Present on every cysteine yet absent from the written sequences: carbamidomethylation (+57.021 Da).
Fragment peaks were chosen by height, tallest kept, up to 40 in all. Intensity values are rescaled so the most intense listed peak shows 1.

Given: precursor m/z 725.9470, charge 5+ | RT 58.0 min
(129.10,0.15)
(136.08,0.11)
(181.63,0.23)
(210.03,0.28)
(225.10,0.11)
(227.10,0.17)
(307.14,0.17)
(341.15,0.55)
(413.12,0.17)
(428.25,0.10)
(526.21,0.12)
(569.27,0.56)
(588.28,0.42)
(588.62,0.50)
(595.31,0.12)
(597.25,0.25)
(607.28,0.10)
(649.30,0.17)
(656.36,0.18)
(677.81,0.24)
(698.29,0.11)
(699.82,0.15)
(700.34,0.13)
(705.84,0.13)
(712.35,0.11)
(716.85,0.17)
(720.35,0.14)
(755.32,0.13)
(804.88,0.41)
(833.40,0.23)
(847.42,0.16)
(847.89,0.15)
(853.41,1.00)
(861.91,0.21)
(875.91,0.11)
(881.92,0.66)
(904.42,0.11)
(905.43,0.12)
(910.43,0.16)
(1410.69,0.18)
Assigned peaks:
| m/z | ion |
|---|---|
| 307.14 | y2 +CK |
| 699.82 | y12²⁺ |
| 804.88 | y14²⁺ +PL |
| 853.41 | y15²⁺ +P |
| 569.27 | y15³⁺ |
| 720.35 | y19³⁺ |
| 225.10 | b2 +SH |
| 698.29 | b6 |
| 677.81 | b11²⁺ |
| 904.42 | b15²⁺ |
| 129.10 | y1-H2O |
| 341.15 | PEN internal |
| 595.31 | PPLTAD internal |
Sequences that fit:
* SHCIAEVEK(glut)DAIPENLPPLTADFAEDKDVCK - 0.35
Observed mass: 3624.699 Da

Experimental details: This sample is of Mus musculus origin. Enzyme used for proteolysis: trypsin. Spectra were recorded on Orbitrap Eclipse using HCD fragmentation.